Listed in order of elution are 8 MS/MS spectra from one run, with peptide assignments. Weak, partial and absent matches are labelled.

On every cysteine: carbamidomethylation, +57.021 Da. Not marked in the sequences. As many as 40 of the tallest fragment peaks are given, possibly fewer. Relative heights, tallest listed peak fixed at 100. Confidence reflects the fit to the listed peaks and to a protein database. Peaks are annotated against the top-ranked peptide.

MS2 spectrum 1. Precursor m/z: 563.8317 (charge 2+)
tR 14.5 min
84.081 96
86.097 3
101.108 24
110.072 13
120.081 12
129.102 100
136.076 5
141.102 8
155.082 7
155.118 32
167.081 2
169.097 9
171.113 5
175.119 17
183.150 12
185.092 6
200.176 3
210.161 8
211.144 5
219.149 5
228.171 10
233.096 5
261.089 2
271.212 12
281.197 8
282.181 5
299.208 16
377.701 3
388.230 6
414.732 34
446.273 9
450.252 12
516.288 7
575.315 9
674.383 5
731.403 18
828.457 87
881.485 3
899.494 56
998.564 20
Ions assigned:
mz,ion
175.119,y(1)
446.273,y(4)
575.315,y(5)
674.383,y(6)
731.403,y(7)
828.457,y(8)
414.732,y(8)^2
899.494,y(9)
450.252,y(9)^2
998.564,y(10)
228.171,b(2)
299.208,b(3)
881.485,y(9)-18
210.161,b(2)-18
211.144,b(2)-17
281.197,b(3)-18
282.181,b(3)-17
101.108,a(1)
200.176,a(2)
271.212,a(3)
141.102,int(AP-28)
155.082,int(PG)
169.097,int(AP)
171.113,int(VA)
84.081,immonium K-17
Candidate peptides:
* KVAPGVETAVR 99%

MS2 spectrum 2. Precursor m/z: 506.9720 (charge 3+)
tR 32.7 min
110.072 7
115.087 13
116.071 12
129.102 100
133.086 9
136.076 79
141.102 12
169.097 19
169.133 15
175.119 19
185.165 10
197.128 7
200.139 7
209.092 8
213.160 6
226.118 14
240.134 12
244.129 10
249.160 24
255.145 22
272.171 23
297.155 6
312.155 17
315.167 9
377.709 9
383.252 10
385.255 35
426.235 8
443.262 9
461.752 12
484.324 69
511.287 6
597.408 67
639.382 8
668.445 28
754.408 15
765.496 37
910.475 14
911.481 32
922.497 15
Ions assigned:
mz,ion
175.119,y(1)
272.171,y(2)
385.255,y(3)
484.324,y(4)
597.408,y(5)
668.445,y(6)
765.496,y(7)
383.252,y(7)^2
244.129,b(2)
315.167,b(3)
443.262,b(4)
639.382,b(6)
754.408,b(7)
377.709,b(7)^2
426.235,b(8)^2
922.497,b(9)
461.752,b(9)^2
255.145,y(2)-17
226.118,b(2)-18
297.155,b(3)-18
141.102,int(PA-28)
169.097,int(PA)
169.133,int(PV-28)
185.165,int(LV-28)
197.128,int(PV)
200.139,int(KA)
213.160,int(LV)
312.155,int(PVD)
Candidate peptides:
* DKAKPVDPALVLPR 99%

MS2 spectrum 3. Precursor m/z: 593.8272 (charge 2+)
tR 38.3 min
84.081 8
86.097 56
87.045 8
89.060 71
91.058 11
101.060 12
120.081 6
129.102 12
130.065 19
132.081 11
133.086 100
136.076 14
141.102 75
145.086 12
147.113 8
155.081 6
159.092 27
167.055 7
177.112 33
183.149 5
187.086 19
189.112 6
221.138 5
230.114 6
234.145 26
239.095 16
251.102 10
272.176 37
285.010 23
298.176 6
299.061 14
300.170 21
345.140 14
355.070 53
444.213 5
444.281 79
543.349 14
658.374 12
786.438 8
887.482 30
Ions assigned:
mz,ion
147.113,y(1)
234.145,y(2)
444.281,y(4)
543.349,y(5)
272.176,y(5)^2
658.374,y(6)
786.438,y(7)
887.482,y(8)
300.170,b(2)
129.102,y(1)-18
298.176,int(PLS)
345.140,int(TQD)
84.081,immonium K-17
86.097,immonium L/I
159.092,immonium W
Candidate peptides:
* LWTQDVPLSK 99%

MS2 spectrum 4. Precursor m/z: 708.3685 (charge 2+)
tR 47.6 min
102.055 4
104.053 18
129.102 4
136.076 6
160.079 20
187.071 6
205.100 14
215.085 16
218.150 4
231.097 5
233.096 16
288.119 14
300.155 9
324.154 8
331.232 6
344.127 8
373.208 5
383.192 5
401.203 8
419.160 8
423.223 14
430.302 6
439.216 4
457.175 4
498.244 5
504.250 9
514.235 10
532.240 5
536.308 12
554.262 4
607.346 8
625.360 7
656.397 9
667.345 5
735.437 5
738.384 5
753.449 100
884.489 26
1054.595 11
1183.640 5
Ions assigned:
mz,ion
218.150,y(2)
331.232,y(3)
430.302,y(4)
656.397,y(6)
753.449,y(7)
884.489,y(8)
1054.595,y(10)
1183.640,y(11)
233.096,b(2)
419.160,b(4)
532.240,b(5)
129.102,y(1)-18
735.437,y(7)-18
215.085,b(2)-18
344.127,b(3)-18
514.235,b(5)-18
205.100,a(2)
504.250,a(5)
187.071,int(EG)
231.097,int(TE)
288.119,int(TEG)
300.155,int(EGL)
324.154,int(PPE)
401.203,int(TEGL)
423.223,int(PPEV)
536.308,int(PPEVL)
607.346,int(PPEVLA)
102.055,immonium E
104.053,immonium M
Candidate peptides:
* MTEGLMPPEVLAK 99%

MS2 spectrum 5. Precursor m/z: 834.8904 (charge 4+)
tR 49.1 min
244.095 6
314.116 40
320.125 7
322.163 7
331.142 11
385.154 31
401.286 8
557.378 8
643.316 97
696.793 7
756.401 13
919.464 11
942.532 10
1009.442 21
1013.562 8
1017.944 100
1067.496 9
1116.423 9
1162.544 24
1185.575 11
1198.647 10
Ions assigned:
mz,ion
643.316,y(6)
322.163,y(6)^2
756.401,y(7)
919.464,y(8)
1162.544,y(10)
1017.944,y(17)^2
1067.496,y(18)^2
331.142,b(3)
1009.442,y(17)-17^2
314.116,b(3)-17
385.154,b(4)-17
1185.575,b(12)-18
244.095,int(NE)
320.125,int(DGF)
Candidate peptides:
* QAMAAQGLDGFLVPHEDEHQNEYLPAANDR 60%
* other 40%

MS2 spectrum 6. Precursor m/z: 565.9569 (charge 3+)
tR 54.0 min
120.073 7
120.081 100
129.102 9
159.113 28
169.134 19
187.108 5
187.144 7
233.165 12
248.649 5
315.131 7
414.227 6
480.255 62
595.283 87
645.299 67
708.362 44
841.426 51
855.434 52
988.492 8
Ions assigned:
mz,ion
480.255,y(4)
595.283,y(5)
708.362,y(6)
855.434,y(7)
414.227,b(4)
645.299,b(6)
841.426,b(8)
988.492,b(9)
120.081,immonium F
Candidate peptides:
* KLGDCAPVFLDFTRG 90%

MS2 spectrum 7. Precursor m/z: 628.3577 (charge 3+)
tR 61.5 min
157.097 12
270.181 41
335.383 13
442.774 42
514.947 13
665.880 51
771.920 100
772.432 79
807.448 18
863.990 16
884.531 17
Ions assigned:
mz,ion
884.531,y(8)
442.774,y(8)^2
665.880,y(12)^2
771.920,y(14)^2
807.448,y(15)^2
863.990,y(16)^2
157.097,b(2)
270.181,b(3)
Candidate peptides:
* GVLAPDFALDAGLAQLRR 90%

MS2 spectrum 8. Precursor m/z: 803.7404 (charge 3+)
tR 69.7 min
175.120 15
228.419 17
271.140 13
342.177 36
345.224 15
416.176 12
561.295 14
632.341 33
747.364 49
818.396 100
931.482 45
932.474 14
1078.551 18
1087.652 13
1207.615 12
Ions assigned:
mz,ion
175.120,y(1)
345.224,y(3)
561.295,y(5)
632.341,y(6)
747.364,y(7)
818.396,y(8)
931.482,y(9)
1078.551,y(10)
271.140,b(3)
342.177,b(4)
Candidate peptides:
* AAQAVNYVGAGTVEFIADASEGLR 90%

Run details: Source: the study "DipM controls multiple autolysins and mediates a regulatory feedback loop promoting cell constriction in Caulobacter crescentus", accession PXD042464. The material is from Caulobacter vibrioides. Proteins were proteolysed with trypsin. The fragmentation method was HCD, and the measurements were made on Q Exactive Plus.